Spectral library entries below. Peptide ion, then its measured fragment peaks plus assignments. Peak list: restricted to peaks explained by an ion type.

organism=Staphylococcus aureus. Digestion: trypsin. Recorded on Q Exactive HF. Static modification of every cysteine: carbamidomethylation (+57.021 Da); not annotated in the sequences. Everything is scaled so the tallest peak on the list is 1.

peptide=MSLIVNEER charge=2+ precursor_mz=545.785
84.045[0.034] <imm E-H2O>
86.097[1.000] <imm L/I>
104.053[0.262] <imm M>
158.093[0.060] <y1-NH3>
173.129[0.101] <int. SL-CO>
175.119[0.202] <y1>
191.085[0.134] <a2>
199.181[0.113] <int. LI-CO>
201.069[0.132] <b2-H2O>
201.124[0.081] <int. SL>
214.119[0.043] <int. VN>
219.080[0.118] <b2>
227.176[0.038] <int. LI>
244.092[0.030] <int. NE>
287.135[0.027] <y2-NH3>
304.161[0.142] <y2>
314.153[0.202] <b3-H2O>
314.206[0.026] <int. SLI>
332.164[0.073] <b3>
343.162[0.034] <int. VNE>
530.220[0.051] <y4-NH3>
646.316[0.378] <y5>
759.400[0.227] <y6>
872.483[0.071] <y7>
959.517[0.085] <y8>
Match confidence: 0.90

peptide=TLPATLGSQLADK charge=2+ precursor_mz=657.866
101.071[0.250] <imm Q>
129.102[0.287] <y1-H2O>
130.087[0.153] <y1-NH3>
141.102[0.535] <int. PA-CO>
145.097[0.345] <int. AT-CO>
147.113[0.275] <y1>
169.097[0.512] <int. PA>
173.092[0.160] <int. AT>
187.072[0.127] <int. AD>
187.144[1.000] <a2>
197.129[0.091] <b2-H2O>
215.139[0.239] <b2>
216.098[0.052] <int. SQ>
242.150[0.050] <int. QL>
252.134[0.212] <int. PAT-H2O>
262.140[0.147] <y2>
270.145[0.366] <int. PAT>
273.119[0.079] <int. GSQ>
300.155[0.087] <int. LAD>
333.177[0.177] <y3>
365.219[0.070] <b4-H2O>
386.203[0.087] <int. LGSQ>
446.261[0.135] <y4>
541.796[0.098] <y11-H2O 2+>
550.801[0.050] <y11 2+>
661.351[0.105] <y6>
718.373[0.485] <y7>
831.457[0.220] <y8>
932.505[0.338] <y9>
1003.542[0.197] <y10>
1100.594[0.138] <y11>
Match confidence: 0.99

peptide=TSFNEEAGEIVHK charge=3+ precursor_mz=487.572
102.055[0.189] <imm E>
110.072[1.000] <imm H>
120.081[0.635] <imm F>
129.103[0.771] <y1-H2O>
130.087[0.540] <y1-NH3>
147.113[0.836] <y1>
161.092[0.224] <a2>
189.087[0.106] <b2>
266.161[0.207] <y2-H2O>
284.172[0.294] <y2>
383.241[0.107] <y3>
496.325[0.087] <y4>
682.388[0.157] <y6>
753.426[0.113] <y7>
882.469[0.058] <y8>
Match confidence: 0.99

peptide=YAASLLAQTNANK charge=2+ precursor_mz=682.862
101.072[0.056] <imm Q>
129.103[0.235] <y1-H2O>
130.086[0.071] <y1-NH3>
136.076[1.000] <imm Y>
147.113[0.104] <y1>
159.077[0.050] <int. AS>
173.129[0.080] <int. SL-CO>
200.104[0.055] <int. AQ>
201.124[0.084] <int. SL>
207.113[0.628] <a2>
212.103[0.079] <int. QT-H2O>
216.098[0.048] <int. TN>
230.113[0.075] <int. QT>
235.108[0.542] <b2>
244.130[0.052] <y2-NH3>
261.156[0.113] <y2>
287.135[0.041] <int. TNA>
296.198[0.039] <int. SLL-H2O>
306.145[0.104] <b3>
314.209[0.053] <int. SLL>
332.194[0.086] <y3>
375.167[0.109] <b4-H2O>
385.245[0.060] <int. ASLL>
393.177[0.040] <b4>
446.237[0.078] <y4>
547.284[0.184] <y5>
657.332[0.040] <y6-H2O>
658.319[0.063] <y6-NH3>
675.344[0.088] <y6>
729.354[0.042] <y7-NH3>
746.380[0.247] <y7>
859.466[0.192] <y8>
972.547[0.059] <y9>
1059.577[0.056] <y10>
1130.618[0.061] <y11>
Match confidence: 0.99